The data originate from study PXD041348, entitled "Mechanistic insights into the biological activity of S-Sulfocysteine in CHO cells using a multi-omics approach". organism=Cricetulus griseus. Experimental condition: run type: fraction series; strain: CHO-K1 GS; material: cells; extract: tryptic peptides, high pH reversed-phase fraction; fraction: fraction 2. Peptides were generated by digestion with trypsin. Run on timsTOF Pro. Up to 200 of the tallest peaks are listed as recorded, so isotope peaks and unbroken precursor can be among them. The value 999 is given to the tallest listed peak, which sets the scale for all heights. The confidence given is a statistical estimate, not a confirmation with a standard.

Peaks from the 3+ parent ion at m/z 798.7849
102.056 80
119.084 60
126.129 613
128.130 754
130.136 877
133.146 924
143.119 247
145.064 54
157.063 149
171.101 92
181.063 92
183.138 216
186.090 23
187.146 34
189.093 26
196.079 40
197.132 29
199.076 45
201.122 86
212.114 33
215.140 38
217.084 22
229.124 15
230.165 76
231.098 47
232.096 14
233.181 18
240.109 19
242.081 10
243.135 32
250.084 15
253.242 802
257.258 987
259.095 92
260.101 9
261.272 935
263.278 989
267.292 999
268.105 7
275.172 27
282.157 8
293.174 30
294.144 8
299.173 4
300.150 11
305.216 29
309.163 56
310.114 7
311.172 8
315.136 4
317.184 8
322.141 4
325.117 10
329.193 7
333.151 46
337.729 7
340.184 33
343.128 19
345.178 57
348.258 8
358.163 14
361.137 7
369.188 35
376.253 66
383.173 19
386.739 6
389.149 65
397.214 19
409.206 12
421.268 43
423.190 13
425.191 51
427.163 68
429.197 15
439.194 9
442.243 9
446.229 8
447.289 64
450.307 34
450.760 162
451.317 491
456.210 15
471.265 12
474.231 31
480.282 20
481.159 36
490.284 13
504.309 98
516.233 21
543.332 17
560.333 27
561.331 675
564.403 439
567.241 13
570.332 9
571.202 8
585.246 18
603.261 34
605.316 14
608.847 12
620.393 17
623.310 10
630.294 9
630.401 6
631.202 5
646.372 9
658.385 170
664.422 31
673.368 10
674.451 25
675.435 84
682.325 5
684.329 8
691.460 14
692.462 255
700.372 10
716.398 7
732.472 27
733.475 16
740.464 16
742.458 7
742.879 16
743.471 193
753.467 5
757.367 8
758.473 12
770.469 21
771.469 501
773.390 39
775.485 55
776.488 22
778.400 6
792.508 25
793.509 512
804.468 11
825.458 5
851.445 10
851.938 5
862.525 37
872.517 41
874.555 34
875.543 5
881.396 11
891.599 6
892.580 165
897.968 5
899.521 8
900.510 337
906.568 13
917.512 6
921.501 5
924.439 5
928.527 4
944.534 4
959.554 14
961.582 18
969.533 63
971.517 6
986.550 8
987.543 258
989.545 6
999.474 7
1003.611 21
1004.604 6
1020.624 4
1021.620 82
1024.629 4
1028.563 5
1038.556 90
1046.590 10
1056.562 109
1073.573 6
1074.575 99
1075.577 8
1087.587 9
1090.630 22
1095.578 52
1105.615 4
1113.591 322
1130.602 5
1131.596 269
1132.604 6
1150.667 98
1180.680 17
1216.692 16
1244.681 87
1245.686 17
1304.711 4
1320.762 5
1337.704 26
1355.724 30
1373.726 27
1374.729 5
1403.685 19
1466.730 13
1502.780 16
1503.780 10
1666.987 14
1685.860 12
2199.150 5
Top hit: (+304.21)-AAGGPLESSGIEEVTQLK(+304.21), firm
PTMs: a TMTpro tag on the N-terminus and a TMTpro tag on K18 | Elemental formula: C92[13C]14H178N22[15N]4O35 | Theoretical neutral mass: 2393.3299 Da | Precursor error: +1.2 ppm | Precursor neutral mass: 2393.333 Da | Residues whose order the peaks leave open: none
Peak annotations:
mz,ion
133.146,reporter ion
130.136,reporter ion
128.130,reporter ion
561.331,b4
126.129,reporter ion
793.509,y4
771.469,b6
451.317,y1
564.403,y2
900.510,b7
1113.591,b10-H2O
1131.596,b10
987.543,b8
692.462,y3
743.471,a6
658.385,b5
892.580,y5
1056.562,b9-H2O
1074.575,b9
504.309,b3
1150.667,y7
259.095,int. EE
1244.681,b11
201.122,int. VT
675.435,y3-NH3
1021.620,y6
102.056,E immonium
376.253,b1
447.289,b2
969.533,b8-H2O
345.178,int. SSGI
231.098,int. EE-CO
872.517,a7
215.140,int. LE-CO
340.184,int. PLE
243.135,int. LE
1355.724,b12-H2O
305.216,whole tag
1373.726,b12
674.451,y3-H2O
217.084,int. ES
1003.611,y6-H2O
1245.686,b11 isotope
1216.692,a11
429.197,int. GIEE
358.163,int. EEV
959.554,a8
260.101,int. EE isotope
348.258,a1
1075.577,b9 isotope
361.137,int. ESSG
1132.604,b10 isotope
917.512,y14²⁺
1320.762,y9
1374.729,b12 isotope
Further peaks fit a co-eluting peptide: (+304.21)-TITLEVEPSDTIENVK(+304.21), charge 3, m/z 799.45; its peaks: b3 620.393, b4 733.475, b5 862.525, b7 1090.630